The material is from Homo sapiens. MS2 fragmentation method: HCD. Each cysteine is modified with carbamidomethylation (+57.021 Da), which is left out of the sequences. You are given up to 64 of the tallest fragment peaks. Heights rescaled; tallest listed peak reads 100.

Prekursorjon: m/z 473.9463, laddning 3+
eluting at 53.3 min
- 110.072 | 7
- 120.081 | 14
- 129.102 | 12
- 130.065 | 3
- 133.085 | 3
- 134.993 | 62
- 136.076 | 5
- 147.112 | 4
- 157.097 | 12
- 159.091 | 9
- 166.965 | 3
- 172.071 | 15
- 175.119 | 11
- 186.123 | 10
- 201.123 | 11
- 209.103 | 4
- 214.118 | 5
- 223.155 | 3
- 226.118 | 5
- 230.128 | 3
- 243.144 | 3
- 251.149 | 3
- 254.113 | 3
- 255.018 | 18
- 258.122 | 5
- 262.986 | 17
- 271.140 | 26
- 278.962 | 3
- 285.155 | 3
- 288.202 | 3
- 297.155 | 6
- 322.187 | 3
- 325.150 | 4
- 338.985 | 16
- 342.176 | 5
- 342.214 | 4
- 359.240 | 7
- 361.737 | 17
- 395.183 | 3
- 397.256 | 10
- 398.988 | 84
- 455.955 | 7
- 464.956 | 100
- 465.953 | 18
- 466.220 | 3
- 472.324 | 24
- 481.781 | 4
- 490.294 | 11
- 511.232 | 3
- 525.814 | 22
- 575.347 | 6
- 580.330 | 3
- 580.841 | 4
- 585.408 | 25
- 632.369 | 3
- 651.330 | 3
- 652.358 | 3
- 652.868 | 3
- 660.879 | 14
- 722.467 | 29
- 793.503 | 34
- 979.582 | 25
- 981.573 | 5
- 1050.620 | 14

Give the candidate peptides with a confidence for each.
VGNVAWAHILALR
Confidence: confident, 99%
Runners-up: none found

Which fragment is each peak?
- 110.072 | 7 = H immonium
- 120.081 | 14 = unassigned
- 129.102 | 12 = a2
- 130.065 | 3 = unassigned
- 133.085 | 3 = unassigned
- 134.993 | 62 = unassigned
- 136.076 | 5 = unassigned
- 147.112 | 4 = unassigned
- 157.097 | 12 = b2
- 159.091 | 9 = W immonium
- 166.965 | 3 = unassigned
- 172.071 | 15 = internal GN
- 175.119 | 11 = y1
- 186.123 | 10 = internal NV-CO
- 201.123 | 11 = unassigned
- 209.103 | 4 = internal AH
- 214.118 | 5 = internal NV
- 223.155 | 3 = internal HI-CO
- 226.118 | 5 = unassigned
- 230.128 | 3 = internal AW-CO
- 243.144 | 3 = a3
- 251.149 | 3 = internal HI
- 254.113 | 3 = b3-NH3
- 255.018 | 18 = unassigned
- 258.122 | 5 = internal AW
- 262.986 | 17 = unassigned
- 271.140 | 26 = b3
- 278.962 | 3 = unassigned
- 285.155 | 3 = internal NVA
- 288.202 | 3 = y2
- 297.155 | 6 = unassigned
- 322.187 | 3 = internal AHI
- 325.150 | 4 = unassigned
- 338.985 | 16 = unassigned
- 342.176 | 5 = internal GNVA
- 342.214 | 4 = y3-NH3
- 359.240 | 7 = y3
- 361.737 | 17 = y6 2+
- 395.183 | 3 = internal WAH
- 397.256 | 10 = y7 2+
- 398.988 | 84 = unassigned
- 455.955 | 7 = unassigned
- 464.956 | 100 = unassigned
- 465.953 | 18 = unassigned
- 466.220 | 3 = internal AWAH
- 472.324 | 24 = y4
- 481.781 | 4 = y8-NH3 2+
- 490.294 | 11 = y8 2+
- 511.232 | 3 = unassigned
- 525.814 | 22 = y9 2+
- 575.347 | 6 = y10 2+
- 580.330 | 3 = unassigned
- 580.841 | 4 = unassigned
- 585.408 | 25 = y5
- 632.369 | 3 = y11 2+
- 651.330 | 3 = unassigned
- 652.358 | 3 = unassigned
- 652.868 | 3 = unassigned
- 660.879 | 14 = y12 2+
- 722.467 | 29 = y6
- 793.503 | 34 = y7
- 979.582 | 25 = y8
- 981.573 | 5 = unassigned
- 1050.620 | 14 = y9

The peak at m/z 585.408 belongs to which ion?
m/z 585.408: y5, the last 5 residues (ILALR), charge 1+.

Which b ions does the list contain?
b2 and b3.